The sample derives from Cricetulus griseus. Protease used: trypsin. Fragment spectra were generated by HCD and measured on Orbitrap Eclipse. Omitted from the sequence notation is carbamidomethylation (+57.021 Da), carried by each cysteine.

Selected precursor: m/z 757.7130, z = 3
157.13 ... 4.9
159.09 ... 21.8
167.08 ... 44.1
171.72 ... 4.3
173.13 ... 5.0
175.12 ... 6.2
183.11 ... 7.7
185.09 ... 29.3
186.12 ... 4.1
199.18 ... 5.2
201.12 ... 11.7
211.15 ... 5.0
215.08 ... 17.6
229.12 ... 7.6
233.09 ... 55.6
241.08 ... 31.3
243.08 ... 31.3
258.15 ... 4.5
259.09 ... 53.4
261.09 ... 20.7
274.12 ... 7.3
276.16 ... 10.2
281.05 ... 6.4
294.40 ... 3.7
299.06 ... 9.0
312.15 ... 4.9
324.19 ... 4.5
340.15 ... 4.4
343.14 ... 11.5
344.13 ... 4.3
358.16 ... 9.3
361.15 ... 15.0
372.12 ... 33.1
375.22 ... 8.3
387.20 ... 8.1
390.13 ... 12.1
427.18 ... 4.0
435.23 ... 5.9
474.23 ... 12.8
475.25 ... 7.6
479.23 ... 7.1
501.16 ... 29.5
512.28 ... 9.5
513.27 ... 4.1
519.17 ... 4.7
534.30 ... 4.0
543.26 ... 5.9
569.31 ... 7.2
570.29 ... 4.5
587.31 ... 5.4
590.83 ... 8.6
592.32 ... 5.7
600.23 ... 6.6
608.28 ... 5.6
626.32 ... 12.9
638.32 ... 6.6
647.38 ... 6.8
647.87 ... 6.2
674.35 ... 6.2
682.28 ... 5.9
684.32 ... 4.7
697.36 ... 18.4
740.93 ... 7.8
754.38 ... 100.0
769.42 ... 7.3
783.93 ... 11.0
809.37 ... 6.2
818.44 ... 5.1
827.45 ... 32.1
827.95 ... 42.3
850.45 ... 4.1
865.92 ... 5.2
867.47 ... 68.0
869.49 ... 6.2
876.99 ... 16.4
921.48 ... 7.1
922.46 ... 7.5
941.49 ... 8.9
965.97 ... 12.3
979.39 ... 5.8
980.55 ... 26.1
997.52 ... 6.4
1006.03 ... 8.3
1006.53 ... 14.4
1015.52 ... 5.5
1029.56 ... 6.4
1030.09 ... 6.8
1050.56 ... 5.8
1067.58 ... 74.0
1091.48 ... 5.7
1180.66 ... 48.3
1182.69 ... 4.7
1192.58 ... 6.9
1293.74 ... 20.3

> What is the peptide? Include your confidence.
EMEEVSSWLLSLLGANHVEK
ID confidence: very high, 99%
Not ruled out: none

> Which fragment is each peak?
159.09 (immonium W), 173.13 (LS-CO internal), 183.11 (LS-H2O internal), 201.12 (LS internal), 229.12 (EV internal), 233.09 (a2), 241.08 (EE-H2O internal), 243.08 (b2-H2O), 258.15 (y2-H2O), 259.09 (EE internal), 261.09 (b2), 274.12 (SW internal), 276.16 (y2), 340.15 (EEV-H2O internal), 343.14 (SSW-H2O internal), 358.16 (EEV internal), 361.15 (SSW internal), 372.12 (b3-H2O), 375.22 (y3), 387.20 (SWL internal), 390.13 (b3), 474.23 (SSWL internal), 501.16 (b4-H2O), 512.28 (y4), 519.17 (b4), 534.30 (y10 2+), 590.83 (y11 2+), 600.23 (b5-H2O), 626.32 (y5), 647.38 (y12 2+), 697.36 (y6), 754.38 (y7), 783.93 (y14 2+), 818.44 (y15-H2O 2+), 827.45 (y15 2+), 827.95 (y15 2+ iso1), 850.45 (y8-NH3), 867.47 (y8), 876.99 (y16 2+), 941.49 (y17 2+), 980.55 (y9), 997.52 (y18-NH3 2+), 1006.03 (y18 2+), 1006.53 (y18 2+ iso1), 1050.56 (y10-NH3), 1067.58 (y10), 1091.48 (b9), 1180.66 (y11), 1293.74 (y12)

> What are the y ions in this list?
y2, y3, y4, y5, y6, y7, y8, y9, y10, y11, y12, y14, y15, y16, y17 and y18.

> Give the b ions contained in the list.
b2, b3, b4 and b9.

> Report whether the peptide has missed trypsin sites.
No missed cleavages.